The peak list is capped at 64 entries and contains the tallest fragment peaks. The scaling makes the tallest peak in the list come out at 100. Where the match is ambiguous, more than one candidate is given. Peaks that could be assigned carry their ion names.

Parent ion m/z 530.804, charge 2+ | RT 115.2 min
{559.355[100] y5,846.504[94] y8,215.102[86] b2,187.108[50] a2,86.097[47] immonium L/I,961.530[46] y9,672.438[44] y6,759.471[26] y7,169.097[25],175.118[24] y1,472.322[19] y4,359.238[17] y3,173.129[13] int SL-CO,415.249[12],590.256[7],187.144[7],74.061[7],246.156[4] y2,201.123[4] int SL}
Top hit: VDSSLSIIAR [99%]
Calculated mass: 1059.5924 Da | Explained intensity: 91% | Bond coverage: 9 of 9 | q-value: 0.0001 | Protein's organism: Pseudomonas putida | Neutral mass: 1059.593 Da | Residues the ladder does not order: none

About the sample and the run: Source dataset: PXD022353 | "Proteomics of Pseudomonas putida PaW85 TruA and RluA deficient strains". The sample under study is from Pseudomonas putida KT2440. Conditions of this sample: strain: PaW85 (KT2440 isogenic); material: whole cells; genotype: truA deletion; medium: M9 glucose + casamino acids; time: mid-log phase. Enzymatic digestion was performed using trypsin. MS used: LTQ Orbitrap XL.